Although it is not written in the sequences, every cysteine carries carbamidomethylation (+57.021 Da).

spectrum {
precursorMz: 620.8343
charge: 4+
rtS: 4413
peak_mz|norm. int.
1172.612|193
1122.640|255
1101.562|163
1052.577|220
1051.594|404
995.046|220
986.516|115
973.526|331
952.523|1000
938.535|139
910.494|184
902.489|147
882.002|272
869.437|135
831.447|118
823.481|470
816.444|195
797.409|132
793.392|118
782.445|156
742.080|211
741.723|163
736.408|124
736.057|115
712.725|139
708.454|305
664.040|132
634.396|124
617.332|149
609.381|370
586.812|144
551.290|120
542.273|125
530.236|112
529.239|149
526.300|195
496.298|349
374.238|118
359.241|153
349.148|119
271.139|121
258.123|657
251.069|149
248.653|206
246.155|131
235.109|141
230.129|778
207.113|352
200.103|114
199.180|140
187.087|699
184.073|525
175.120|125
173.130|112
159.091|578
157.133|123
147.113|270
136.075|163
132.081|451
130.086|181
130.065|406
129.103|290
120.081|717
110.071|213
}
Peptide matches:
* AWSFNINRVAAQAVEDVLHIAR	99%
Modifications: none
Chemical formula: C111H174N34O31
Calculated monoisotopic mass: 2479.3084 Da
Precursor error: -0.1 ppm
Bonds covered: 13 of 21
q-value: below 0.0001
Observed mass: 2479.308 Da
Fragment assignments:
175.120  y1
246.155  y2
359.241  y3
496.298  y4
248.653  y4(2+)
609.381  y5
708.454  y6
823.481  y7
952.523  y8
1051.594  y9
526.300  y9(2+)
1122.640  y10
995.046  y18(2+)
712.725  y19(3+)
258.123  b2
617.332  y11-NH3(2+)
230.129  a2
200.103  AQ internal
207.113  SF-CO internal
235.109  SF internal
271.139  AAQ internal
349.148  SFN internal
110.071  immonium H
120.081  immonium F
159.091  immonium W

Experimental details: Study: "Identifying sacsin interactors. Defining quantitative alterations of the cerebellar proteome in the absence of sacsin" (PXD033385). The study covers Homo sapiens and Mus musculus. The sample: strain: C57BL/6; material: cerebellum; genotype: wild type; extract: whole tissue lysate (8 M urea); method: Orbitrap Exploris 480. The digesting enzyme was trypsin. Fragmentation by HCD.